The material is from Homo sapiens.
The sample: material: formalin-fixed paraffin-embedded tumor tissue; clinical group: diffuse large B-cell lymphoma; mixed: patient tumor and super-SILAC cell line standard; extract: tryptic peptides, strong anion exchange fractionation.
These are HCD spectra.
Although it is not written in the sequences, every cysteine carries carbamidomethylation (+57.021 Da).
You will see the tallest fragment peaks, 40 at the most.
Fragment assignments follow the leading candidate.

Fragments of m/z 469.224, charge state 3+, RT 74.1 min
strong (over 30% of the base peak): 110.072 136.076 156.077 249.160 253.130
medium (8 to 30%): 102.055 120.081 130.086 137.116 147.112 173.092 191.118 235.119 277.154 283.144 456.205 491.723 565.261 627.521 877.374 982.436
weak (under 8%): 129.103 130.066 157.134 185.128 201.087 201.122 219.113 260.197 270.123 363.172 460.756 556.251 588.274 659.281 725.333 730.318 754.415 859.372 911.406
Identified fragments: 156.08 y1, 253.13 y2, 588.27 y5, 725.33 y6, 363.17 y6^2+, 911.41 y8, 456.21 y8^2+, 982.44 y9, 491.72 y9^2+, 565.26 y10^2+, 277.15 b2, 235.12 y2-H2O, 556.25 y10-H2O^2+, 249.16 a2, 173.09 internal-TA, 191.12 internal-FA-CO, 219.11 internal-FA, 102.06 immonium E, 110.07 immonium H, 120.08 immonium F, 136.08 immonium Y
Candidates, best first:
1. IYFAGEHTAYPH (prob. 99%)
Formula: C67H88N16O18
Matched intensity: 77%
Bonds covered: 7 of 11
Source protein: L-amino-acid oxidase (IL4I1, Q96RQ9)
Order not fixed by the main ion series: I1-Y2, G5-E6, T8-Y10